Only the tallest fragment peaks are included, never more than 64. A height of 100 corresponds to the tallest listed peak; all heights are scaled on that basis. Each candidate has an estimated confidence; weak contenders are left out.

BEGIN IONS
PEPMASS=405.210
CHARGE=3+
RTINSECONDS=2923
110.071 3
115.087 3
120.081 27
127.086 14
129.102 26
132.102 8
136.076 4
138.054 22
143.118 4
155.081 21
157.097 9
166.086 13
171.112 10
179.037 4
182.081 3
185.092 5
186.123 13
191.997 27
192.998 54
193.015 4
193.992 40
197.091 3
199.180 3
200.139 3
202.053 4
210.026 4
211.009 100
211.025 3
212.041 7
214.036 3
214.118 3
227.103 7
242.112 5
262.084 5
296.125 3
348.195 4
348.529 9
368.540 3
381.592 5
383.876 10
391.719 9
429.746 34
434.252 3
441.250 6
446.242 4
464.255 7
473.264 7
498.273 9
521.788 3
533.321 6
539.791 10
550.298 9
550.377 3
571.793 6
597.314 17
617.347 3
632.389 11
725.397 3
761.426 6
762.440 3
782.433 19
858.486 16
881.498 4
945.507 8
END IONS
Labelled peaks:
| m/z | ion |
|---|---|
| 120.081 | imm. F |
| 155.081 | b2-CH4SO |
| 166.086 | y1 |
| 383.876 | precursor-CH4SO^3 |
| 391.719 | y7^2 |
| 441.250 | y8^2 |
| 498.273 | y9^2 |
| 539.791 | y10-CH4SO^2 |
| 571.793 | y10^2 |
| 597.314 | y5 |
| 782.433 | y7 |
| 881.498 | y8 |
Leading candidate: AM(ox)NVGKARGFF [confident, 99%]
Share of listed intensity explained: 22%; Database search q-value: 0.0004; Protein match: Pyruvate kinase PKM (PKM, P14618); Measured neutral mass: 1212.608 Da; Order not shown by the fragments: G5-K6, A7-F10

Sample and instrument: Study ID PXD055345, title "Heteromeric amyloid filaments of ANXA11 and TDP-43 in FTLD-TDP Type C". The sample was prepared from Homo sapiens. Sample details: material: prefrontal cortex, sarkosyl-insoluble filament extract; clinical group: FTLD-TDP type C; extract: sarkosyl-insoluble, chymotrypsin digest; fraction: 5. Proteolysis: chymotrypsin. Note that the data were acquired on Q Exactive Plus with HCD fragmentation.